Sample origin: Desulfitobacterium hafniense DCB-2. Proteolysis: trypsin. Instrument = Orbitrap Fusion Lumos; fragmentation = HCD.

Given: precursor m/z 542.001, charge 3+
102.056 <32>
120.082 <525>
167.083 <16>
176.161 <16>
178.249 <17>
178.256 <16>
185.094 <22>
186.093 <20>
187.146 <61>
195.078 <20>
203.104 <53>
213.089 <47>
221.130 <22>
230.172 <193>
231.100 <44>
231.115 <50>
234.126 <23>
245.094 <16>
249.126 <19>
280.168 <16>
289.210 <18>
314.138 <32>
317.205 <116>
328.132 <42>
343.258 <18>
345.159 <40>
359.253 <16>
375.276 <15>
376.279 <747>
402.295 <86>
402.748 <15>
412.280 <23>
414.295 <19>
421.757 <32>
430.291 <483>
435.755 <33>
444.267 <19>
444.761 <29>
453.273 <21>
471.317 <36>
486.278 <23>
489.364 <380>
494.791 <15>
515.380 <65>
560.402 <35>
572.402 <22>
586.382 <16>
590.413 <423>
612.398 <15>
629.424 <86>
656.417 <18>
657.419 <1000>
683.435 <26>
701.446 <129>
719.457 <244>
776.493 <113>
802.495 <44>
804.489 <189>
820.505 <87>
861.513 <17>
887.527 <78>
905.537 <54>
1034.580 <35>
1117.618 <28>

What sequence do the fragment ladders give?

The precursor, m/z 542.001 with charge state 3+, has neutral mass 1622.981 Da.

y ladder, starting at 19.018 for water plus a proton, read from the C-terminus:
y1 376.279: +357.261 = K(+229.16)
y2 489.364: +113.085 = L/I
y3 590.413: +101.049 = T
y4 719.457: +129.044 = E
y5 820.505: +101.048 = T
Subtract the last y ion from the whole peptide (MH+): 803.48 = a stretch that the mass alone does not identify

b-ion ladder, read starting at the N-terminus, from a single proton (1.007):
b1 317.205: +316.198 = S with the terminal +229.16
b2 430.291: +113.086 = L/I
b4 657.419: +227.128 = a mass that would fit A + R, or L/I + N, or Q + V
b5 804.489: +147.070 = F
b6 905.537: +101.048 = T
b7 1034.580: +129.043 = E
From the final b ion to the whole peptide (MH+ minus water): 571.40 = a stretch that the mass alone does not identify

What the steps support is (tmt)-SL(227.128 Da)FTETLK(tmt); they leave the rest open. L = Leu or Ile.

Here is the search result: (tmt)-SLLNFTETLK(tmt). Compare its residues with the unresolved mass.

The gap of 227.128 is LN, calculated 227.127.
Its calculated mass is 1622.965 Da, and the precursor gives 1622.981.

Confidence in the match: 99%
Fragment ions: imm(E) at 102.056, imm(F) at 120.082, int(TE-CO) at 203.104, int(TE-H2O) at 213.089, int(FT-CO) at 221.130, tag ion at 230.172, int(TE) at 231.100, int(FT-H2O) at 231.115, int(FT) at 249.126, a1 at 289.210, b1 at 317.205, y1-NH3 at 359.253, y1 at 376.279, a2 at 402.295, b2-H2O at 412.280, b2 at 430.291, y2 at 489.364, a3 at 515.380, y3-H2O at 572.402, y3 at 590.413, a4 at 629.424, b4 at 657.419, y4-H2O at 701.446, y4 at 719.457, a5 at 776.493, y5-H2O at 802.495, b5 at 804.489, y5 at 820.505, b6-H2O at 887.527, b6 at 905.537, b7 at 1034.580, b8-H2O at 1117.618